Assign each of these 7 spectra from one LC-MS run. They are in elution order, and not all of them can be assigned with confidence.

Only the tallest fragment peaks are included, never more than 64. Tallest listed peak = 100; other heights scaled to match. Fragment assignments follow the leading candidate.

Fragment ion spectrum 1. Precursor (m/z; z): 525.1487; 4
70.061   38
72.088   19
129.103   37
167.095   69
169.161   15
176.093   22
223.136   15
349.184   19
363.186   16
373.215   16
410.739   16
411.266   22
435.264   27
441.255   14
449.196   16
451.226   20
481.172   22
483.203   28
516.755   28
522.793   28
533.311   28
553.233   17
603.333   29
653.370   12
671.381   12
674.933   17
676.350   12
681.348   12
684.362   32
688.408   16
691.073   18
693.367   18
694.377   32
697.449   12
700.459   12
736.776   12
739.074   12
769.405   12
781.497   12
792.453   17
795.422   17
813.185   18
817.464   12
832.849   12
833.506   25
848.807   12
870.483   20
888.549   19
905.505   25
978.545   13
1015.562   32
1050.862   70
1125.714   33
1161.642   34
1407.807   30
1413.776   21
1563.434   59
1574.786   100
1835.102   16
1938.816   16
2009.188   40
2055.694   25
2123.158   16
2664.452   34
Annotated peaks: nothing assigned
Peptide: no reliable match
Neutral mass: 2096.566 Da

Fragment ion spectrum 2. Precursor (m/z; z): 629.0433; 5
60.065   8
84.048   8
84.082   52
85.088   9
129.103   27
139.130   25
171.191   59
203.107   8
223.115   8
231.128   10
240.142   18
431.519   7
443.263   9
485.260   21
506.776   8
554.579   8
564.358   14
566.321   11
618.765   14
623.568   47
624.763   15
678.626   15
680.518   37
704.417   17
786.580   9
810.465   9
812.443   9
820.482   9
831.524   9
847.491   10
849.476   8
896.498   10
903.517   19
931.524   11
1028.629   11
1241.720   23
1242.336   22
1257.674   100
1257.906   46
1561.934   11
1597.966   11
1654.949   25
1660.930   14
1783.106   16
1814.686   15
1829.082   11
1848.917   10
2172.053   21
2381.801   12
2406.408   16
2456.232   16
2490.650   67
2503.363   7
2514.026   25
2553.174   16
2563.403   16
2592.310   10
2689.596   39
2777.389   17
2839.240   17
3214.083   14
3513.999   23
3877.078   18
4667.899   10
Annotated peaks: nothing assigned
Peptide: not identified
Neutral mass: 3140.180 Da

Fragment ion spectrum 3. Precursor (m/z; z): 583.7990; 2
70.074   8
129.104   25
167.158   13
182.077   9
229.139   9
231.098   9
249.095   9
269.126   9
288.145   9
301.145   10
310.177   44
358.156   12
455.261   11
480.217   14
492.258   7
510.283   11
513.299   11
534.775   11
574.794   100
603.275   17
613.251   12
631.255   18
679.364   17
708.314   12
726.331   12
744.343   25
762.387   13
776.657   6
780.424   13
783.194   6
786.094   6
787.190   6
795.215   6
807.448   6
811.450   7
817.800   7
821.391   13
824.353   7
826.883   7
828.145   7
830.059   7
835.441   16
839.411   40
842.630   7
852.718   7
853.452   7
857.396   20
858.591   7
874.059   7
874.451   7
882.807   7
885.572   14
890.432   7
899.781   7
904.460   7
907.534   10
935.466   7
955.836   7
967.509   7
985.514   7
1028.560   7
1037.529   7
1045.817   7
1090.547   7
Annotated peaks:
182.077 y1
231.098 a2
310.177 y2
358.156 internal-EDL
510.283 y8-H2O++
574.794 parent-H2O++
613.251 b5-H2O
631.255 b5
726.331 b6-H2O
744.343 b6
762.387 y6-H2O
780.424 y6
839.411 b7-H2O
857.396 b7
967.509 b8-H2O
985.514 b8
1037.529 y8
Peptide: EEKEDLLKY
Match probability: 0.90
Calculated monoisotopic mass: 1165.5867 Da
Error: -2.8 ppm
Backbone bonds with an ion: 6 of 8
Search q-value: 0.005
Neutral mass: 1165.583 Da

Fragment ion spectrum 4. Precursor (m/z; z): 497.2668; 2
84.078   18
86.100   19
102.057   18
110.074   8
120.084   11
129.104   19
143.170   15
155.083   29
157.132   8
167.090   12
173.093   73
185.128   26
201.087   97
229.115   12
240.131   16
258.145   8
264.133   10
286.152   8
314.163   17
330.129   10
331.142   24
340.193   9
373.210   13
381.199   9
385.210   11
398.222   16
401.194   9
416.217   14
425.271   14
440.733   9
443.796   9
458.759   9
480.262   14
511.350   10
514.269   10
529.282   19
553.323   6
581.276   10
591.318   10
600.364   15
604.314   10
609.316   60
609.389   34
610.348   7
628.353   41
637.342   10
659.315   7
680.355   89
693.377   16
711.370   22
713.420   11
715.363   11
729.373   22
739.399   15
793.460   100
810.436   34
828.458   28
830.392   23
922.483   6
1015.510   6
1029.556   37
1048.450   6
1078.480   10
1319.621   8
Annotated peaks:
84.078 immonium K-NH3
102.057 immonium E
173.093 a2
201.087 b2
240.131 internal-GSL-H2O
258.145 internal-GSL
286.152 b5++
314.163 b3
628.353 b6
680.355 y6
715.363 b7
793.460 y7
810.436 b8-H2O
828.458 b8
922.483 y8
Peptide: AELEKGSLF
Match probability: 0.95
Calculated monoisotopic mass: 992.5179 Da
Error: +1.2 ppm
Backbone bonds with an ion: 7 of 8
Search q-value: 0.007
Neutral mass: 992.519 Da

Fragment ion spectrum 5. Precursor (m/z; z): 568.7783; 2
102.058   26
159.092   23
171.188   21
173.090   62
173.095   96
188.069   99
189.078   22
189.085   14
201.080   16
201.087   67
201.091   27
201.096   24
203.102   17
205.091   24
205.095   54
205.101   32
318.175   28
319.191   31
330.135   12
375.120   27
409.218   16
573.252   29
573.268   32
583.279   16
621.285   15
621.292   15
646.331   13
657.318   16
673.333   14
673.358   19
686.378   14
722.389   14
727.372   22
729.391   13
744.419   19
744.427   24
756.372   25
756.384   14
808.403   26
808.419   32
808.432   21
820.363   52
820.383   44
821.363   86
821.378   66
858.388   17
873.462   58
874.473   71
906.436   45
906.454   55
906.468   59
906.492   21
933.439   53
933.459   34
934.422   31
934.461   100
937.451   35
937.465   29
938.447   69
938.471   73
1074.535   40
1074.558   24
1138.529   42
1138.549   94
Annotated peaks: nothing assigned
Peptide: none found
Neutral mass: 1135.542 Da

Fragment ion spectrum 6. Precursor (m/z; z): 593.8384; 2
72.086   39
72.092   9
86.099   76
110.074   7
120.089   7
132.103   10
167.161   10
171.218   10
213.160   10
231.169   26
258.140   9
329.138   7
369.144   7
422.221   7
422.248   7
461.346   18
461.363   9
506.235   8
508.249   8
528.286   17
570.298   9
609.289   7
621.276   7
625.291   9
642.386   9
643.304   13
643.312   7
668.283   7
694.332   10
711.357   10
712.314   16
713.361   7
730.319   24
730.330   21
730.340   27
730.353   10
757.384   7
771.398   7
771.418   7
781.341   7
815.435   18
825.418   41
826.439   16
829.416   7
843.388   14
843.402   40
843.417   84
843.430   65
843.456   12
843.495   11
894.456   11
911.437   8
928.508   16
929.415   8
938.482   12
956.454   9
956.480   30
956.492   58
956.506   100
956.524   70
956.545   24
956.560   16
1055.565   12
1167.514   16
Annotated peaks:
86.099 immonium L/I
132.103 y1
213.160 y2-H2O
231.169 y2
258.140 b2
422.221 b8++
528.286 b5
625.291 b6-H2O
643.304 b6
712.314 b7-H2O
730.340 b7
815.435 a8
825.418 b8-H2O
843.417 b8
928.508 a9
938.482 b9-H2O
956.506 b9
1055.565 b10
Peptide: KEQAADSILVL
Match probability: 0.95
Calculated monoisotopic mass: 1185.6605 Da
Error: +1.5 ppm
Backbone bonds with an ion: 7 of 10
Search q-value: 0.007
Neutral mass: 1185.662 Da

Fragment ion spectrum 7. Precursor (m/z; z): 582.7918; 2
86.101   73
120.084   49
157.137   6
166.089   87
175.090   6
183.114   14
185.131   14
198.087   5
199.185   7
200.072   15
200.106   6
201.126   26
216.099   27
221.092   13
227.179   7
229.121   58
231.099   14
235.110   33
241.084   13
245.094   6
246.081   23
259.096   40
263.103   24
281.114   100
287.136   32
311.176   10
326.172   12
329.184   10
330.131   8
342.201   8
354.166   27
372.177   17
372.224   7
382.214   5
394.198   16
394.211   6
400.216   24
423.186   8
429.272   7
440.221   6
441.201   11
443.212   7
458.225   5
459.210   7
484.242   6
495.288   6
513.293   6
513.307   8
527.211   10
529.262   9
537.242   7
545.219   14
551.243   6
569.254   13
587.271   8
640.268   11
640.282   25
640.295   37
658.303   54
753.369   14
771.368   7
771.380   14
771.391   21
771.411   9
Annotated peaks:
157.137 internal-AI-CO
166.089 y1
183.114 internal-IS-H2O
185.131 internal-AI
198.087 internal-SQ-H2O
199.185 internal-IL-CO
200.106 internal-QA
201.126 internal-IS
216.099 internal-SQ
227.179 internal-IL
229.121 internal-LD
231.099 a2
241.084 b2-H2O
259.096 b2
263.103 y2-H2O
281.114 y2
287.136 internal-SQA
311.176 internal-ISQ-H2O
329.184 internal-ISQ
342.201 internal-ILD
354.166 b3-H2O
372.177 b3
394.198 y3
400.216 internal-ISQA
441.201 b4-H2O
458.225 internal-EISQ
459.210 b4
569.254 b5-H2O
587.271 b5
640.295 b6-H2O
658.303 b6
771.391 b7
Peptide: EEISQAILDF
Match probability: 0.99
Calculated monoisotopic mass: 1163.5710 Da
Error: -1.7 ppm
Backbone bonds with an ion: 8 of 9
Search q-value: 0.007
Neutral mass: 1163.569 Da

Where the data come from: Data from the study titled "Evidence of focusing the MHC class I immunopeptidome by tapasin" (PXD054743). The sample originates from Homo sapiens. Experimental condition: strain: LCL 721.220; material: B-lymphoblast cell line; genotype: HLA-B*44:05 W147A mutant with tapasin; extract: MHC class I immunoaffinity purified peptides, acid eluted; fraction: 4. No enzymatic digestion preceded the measurement of these peptides. Mass spectrometer used: TripleTOF 5600.